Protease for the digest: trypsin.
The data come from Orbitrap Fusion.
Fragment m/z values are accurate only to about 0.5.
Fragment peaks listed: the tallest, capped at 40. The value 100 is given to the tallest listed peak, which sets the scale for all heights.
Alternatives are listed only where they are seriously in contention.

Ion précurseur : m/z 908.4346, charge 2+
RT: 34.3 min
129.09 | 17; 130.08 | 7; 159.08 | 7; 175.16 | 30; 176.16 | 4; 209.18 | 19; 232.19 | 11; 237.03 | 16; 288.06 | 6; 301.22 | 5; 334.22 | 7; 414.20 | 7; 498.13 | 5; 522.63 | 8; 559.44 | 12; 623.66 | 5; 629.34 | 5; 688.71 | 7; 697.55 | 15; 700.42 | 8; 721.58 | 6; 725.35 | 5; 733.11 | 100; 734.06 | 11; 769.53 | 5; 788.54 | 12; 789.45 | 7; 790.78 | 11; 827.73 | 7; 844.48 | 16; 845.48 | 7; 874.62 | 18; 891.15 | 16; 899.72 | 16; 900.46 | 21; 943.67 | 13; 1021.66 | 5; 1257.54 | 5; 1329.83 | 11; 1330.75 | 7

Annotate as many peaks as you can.
175.16 y1+; 559.44 y5+; 697.55 y12++; 733.11 y13++; 790.78 y14++; 237.03 b2+; 1257.54 b11+; 629.34 b11++; 721.58 b13++; 334.22 b3-H2O+; 209.18 a2+; 899.72 prec-H2O++

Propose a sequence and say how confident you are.
HVDAGYERAEEIAAER
How sure: 99%

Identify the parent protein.
Urocanate hydratase (hutU, A0QRN3), residues 527 to 542.

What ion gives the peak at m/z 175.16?
It is y1+ at m/z 175.16: the last residue (R), charge 1+.